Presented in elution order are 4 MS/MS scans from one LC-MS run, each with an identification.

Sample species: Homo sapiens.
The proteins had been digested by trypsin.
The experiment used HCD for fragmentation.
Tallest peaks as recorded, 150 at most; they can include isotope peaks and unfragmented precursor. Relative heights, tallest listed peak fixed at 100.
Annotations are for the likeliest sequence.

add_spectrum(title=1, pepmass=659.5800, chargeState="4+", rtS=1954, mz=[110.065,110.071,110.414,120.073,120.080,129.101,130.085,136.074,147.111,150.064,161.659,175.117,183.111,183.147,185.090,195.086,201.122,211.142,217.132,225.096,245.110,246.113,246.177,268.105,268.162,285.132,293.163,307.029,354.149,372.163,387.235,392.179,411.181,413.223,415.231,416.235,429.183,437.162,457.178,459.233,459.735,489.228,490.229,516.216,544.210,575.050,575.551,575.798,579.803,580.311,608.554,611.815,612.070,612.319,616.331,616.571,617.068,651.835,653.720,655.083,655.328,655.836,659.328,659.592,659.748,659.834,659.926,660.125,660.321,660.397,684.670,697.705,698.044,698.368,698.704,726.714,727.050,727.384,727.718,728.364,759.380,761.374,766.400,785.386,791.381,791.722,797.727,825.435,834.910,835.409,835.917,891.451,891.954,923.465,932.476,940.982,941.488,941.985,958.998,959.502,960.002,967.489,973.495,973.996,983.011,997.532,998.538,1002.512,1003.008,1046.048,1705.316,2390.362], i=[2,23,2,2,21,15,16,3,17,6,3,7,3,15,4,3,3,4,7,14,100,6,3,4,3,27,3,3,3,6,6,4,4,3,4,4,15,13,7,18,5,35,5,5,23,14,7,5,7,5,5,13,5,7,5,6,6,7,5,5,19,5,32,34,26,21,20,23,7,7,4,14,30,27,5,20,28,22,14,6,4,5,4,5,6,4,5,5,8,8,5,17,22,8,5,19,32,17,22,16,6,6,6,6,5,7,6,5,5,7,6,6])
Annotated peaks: 147.11 (y1), 246.18 (y2), 459.23 (y8++), 834.91 (y15++), 891.45 (y16++), 940.98 (y17++), 997.53 (y18++), 1046.05 (y19++), 697.71 (y19+++), 726.71 (y20+++), 457.18 (b4), 544.21 (b5), 129.10 (y1-H2O), 130.09 (y1-NH3), 932.48 (y17-NH3++), 429.18 (a4), 516.22 (a5), 659.33 (p++++), 372.16 (internal-FHS), 110.07 (Imm-H), 120.08 (Imm-F), 459.74 (y8++ iso1), 698.04 (y19+++ iso1), 727.05 (y20+++ iso1), 727.38 (y20+++ iso2), 727.72 (y20+++ iso3), 835.41 (y15++ iso1), 835.92 (y15++ iso2), 891.95 (y16++ iso1), 941.49 (y17++ iso1), 941.99 (y17++ iso2)
Interpretation: GDFHSPIVLGRPPNTEDRESPSVK selected as M+1
Probability: 0.90
Competing matches: none found
Taxon: Homo sapiens

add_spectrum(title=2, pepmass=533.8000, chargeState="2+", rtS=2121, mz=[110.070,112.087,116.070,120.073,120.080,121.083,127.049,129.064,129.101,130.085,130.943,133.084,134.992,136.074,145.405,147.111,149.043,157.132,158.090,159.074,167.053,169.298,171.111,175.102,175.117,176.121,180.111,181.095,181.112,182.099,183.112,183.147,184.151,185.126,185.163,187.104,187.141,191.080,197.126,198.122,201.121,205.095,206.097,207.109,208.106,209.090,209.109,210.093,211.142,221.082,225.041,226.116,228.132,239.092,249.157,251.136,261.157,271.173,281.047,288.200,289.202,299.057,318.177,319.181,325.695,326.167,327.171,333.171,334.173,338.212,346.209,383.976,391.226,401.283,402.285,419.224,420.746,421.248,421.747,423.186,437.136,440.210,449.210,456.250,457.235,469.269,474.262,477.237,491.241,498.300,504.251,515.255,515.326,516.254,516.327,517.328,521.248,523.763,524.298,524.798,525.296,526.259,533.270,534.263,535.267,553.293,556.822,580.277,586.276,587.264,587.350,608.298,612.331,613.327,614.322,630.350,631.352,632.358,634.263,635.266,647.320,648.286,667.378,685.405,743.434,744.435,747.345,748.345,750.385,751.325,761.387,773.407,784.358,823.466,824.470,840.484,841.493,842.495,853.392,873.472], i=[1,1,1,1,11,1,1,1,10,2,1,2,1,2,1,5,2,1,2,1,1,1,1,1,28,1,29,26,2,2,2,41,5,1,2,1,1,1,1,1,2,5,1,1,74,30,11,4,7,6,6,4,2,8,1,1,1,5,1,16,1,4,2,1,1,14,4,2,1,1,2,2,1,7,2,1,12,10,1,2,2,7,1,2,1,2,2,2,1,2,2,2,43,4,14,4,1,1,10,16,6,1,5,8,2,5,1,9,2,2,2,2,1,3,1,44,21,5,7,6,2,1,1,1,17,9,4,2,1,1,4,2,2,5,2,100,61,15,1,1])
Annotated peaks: 175.12 (y1), 288.20 (y2), 401.28 (y3), 515.33 (y4), 630.35 (y5), 743.43 (y6), 840.48 (y7), 420.75 (y7++), 469.27 (y8++), 226.12 (b2), 158.09 (y1-NH3), 271.17 (y2-NH3), 498.30 (y4-NH3), 613.33 (y5-NH3), 823.47 (y7-NH3), 208.11 (b2-H2O), 209.09 (b2-NH3), 419.22 (b4-NH3), 648.29 (b6-NH3), 873.47 (b8-H2O), 198.12 (a2), 524.30 (p-H2O++), 183.15 (internal-PI-CO), 211.14 (internal-PI), 228.13 (internal-NI), 326.17 (internal-PID), 440.21 (internal-PIDN), 553.29 (internal-PIDNI), 112.09 (Imm-R-NH3), 176.12 (y1 iso1), 184.15 (internal-PI-CO iso1), 209.11 (b2-H2O iso1), 210.09 (b2-NH3 iso1), 289.20 (y2 iso1), 327.17 (internal-PID iso1), 402.29 (y3 iso1), 421.25 (y7++ iso1), 421.75 (y7++ iso2), 516.33 (y4 iso1), 517.33 (y4 iso2), 524.80 (p-H2O++ iso1), 525.30 (p-H2O++ iso2), 631.35 (y5 iso1), 632.36 (y5 iso2), 744.44 (y6 iso1), 824.47 (y7-NH3 iso1), 841.49 (y7 iso1), 842.50 (y7 iso2)
Interpretation: QPPIDNIIR selected as M+1
Probability: 0.90
Competing matches: none found
Taxon: Homo sapiens

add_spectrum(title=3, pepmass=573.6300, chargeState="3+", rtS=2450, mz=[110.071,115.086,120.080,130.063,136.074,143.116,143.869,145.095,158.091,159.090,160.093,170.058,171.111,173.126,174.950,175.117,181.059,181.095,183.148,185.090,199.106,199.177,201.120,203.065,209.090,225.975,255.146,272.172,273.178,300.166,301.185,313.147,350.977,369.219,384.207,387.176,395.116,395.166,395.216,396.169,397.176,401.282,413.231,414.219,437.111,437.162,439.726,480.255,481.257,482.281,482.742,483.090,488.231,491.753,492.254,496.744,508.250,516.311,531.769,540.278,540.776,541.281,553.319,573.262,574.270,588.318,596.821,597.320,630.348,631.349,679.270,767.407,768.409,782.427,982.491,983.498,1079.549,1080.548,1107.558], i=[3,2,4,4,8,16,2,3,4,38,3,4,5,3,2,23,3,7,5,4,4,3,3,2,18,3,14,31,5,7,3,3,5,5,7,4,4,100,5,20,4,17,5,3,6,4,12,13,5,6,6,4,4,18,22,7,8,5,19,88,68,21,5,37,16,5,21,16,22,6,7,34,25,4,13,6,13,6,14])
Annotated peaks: 175.12 (y1), 401.28 (y3), 516.31 (y4), 630.35 (y5), 767.41 (y6), 384.21 (y6++), 982.49 (y8), 491.75 (y8++), 1079.55 (y9), 540.28 (y9++), 596.82 (y10++), 158.09 (y1-NH3), 439.73 (y7-NH3++), 482.74 (y8-H2O++), 531.77 (y9-NH3++), 209.09 (b2-H2O), 395.17 (b3-H2O), 508.25 (b4-H2O), 199.11 (a2), 185.09 (internal-PS), 272.17 (internal-WL-CO), 300.17 (internal-WL), 313.15 (internal-PSQ), 679.27 (internal-PSQHND), 110.07 (Imm-H), 159.09 (Imm-W), 160.09 (Imm-W iso1), 273.18 (internal-WL-CO iso1), 396.17 (b3-H2O iso1), 397.18 (b3-H2O iso2), 492.25 (y8++ iso1), 540.78 (y9++ iso1), 541.28 (y9++ iso2), 597.32 (y10++ iso1), 631.35 (y5 iso1), 768.41 (y6 iso1), 983.50 (y8 iso1), 1080.55 (y9 iso1)
Interpretation: EPWLLPSQHNDIIR selected as M+1
Probability: 0.90
Competing matches: none found
Taxon: Homo sapiens

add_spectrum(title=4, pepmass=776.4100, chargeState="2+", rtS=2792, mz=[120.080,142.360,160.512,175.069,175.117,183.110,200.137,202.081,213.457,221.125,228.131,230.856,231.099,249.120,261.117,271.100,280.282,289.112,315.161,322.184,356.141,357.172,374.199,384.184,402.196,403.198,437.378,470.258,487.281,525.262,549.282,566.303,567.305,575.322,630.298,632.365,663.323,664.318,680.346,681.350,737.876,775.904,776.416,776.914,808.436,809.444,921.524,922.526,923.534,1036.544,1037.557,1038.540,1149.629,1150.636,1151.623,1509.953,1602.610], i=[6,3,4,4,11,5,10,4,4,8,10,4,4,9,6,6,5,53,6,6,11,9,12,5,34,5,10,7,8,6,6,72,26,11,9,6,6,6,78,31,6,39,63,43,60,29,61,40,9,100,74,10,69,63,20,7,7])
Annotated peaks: 175.12 (y1), 322.18 (y2), 566.30 (y4), 680.35 (y5), 808.44 (y6), 921.52 (y7), 1036.54 (y8), 1149.63 (y9), 575.32 (y9++), 175.07 (b2), 289.11 (b3), 402.20 (b4), 630.30 (b6), 549.28 (y4-NH3), 663.32 (y5-NH3), 271.10 (b3-H2O), 384.18 (b4-H2O), 261.12 (a3), 374.20 (a4), 200.14 (internal-NL-CO), 202.08 (internal-SN), 228.13 (internal-NL), 315.16 (internal-SNL), 120.08 (Imm-F), 403.20 (b4 iso1), 567.31 (y4 iso1), 681.35 (y5 iso1), 809.44 (y6 iso1), 922.53 (y7 iso1), 923.53 (y7 iso2), 1150.64 (y9 iso1)
Interpretation: SSNLLDLKNPFFR selected as M+1
Probability: 0.90
Competing matches: none found
Taxon: Homo sapiens